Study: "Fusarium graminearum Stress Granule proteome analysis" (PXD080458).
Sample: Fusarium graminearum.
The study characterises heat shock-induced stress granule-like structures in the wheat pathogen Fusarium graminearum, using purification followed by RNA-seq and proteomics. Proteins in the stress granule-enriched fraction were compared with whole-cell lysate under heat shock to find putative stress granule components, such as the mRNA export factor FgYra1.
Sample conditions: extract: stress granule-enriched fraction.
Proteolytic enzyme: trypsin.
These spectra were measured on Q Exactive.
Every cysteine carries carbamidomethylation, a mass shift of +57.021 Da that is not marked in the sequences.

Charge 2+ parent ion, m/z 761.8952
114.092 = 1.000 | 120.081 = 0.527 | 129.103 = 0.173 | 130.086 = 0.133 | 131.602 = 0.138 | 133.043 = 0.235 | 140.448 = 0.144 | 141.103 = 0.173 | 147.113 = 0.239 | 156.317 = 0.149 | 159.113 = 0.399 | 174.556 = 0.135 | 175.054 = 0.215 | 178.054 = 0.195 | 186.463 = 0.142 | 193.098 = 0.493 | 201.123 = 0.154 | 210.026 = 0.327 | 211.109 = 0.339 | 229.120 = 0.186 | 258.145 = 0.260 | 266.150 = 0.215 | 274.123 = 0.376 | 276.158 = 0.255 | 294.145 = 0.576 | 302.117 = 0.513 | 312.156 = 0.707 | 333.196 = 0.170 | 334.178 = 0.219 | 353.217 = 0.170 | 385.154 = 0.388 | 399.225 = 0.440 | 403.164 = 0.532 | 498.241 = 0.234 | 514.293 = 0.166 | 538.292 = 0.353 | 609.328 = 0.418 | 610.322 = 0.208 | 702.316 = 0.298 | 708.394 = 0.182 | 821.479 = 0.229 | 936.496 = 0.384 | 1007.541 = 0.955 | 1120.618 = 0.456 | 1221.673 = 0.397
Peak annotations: 147.113 y1+ +K, 276.158 y2+ +E, 538.292 y4+ +YV, 609.328 y5+ +A, 708.394 y6+ +V, 821.479 y7+ +L, 936.496 y8+ +D, 1007.541 y9+ +A, 1120.618 y10+ +I, 1221.673 y11+ +T, 302.117 b2+ +[+42.0106]-VC, 403.164 b3+ +T, 702.316 b6+ +IAD, 129.103 y1-H2O+, 130.086 y1-NH3+, 258.145 y2-H2O+, 385.154 b3-H2O+, 498.241 b4-H2O+, 114.092 a1+, 274.123 a2+, 201.123 int(DL-CO), 229.120 int(DL), 334.178 int(VAY), 399.225 int(ADLV), 133.043 C(cam) immonium
Best hit: [+42.0106]-VCTIADLVAYVEK
Est. probability: 90%
Mods: acetylation on the N-terminus
Calculated monoisotopic mass: 1521.7749 Da
Precursor mass error: +0.6 ppm
Protein: 3,4-dihydroxy-2-butanone 4-phosphate synthase (FUG_LOCUS693, A0A2H3FLK9)
Location: 208-220
Measured neutral mass: 1521.776 Da
Order taken from the database: V1-C2, Y10-V11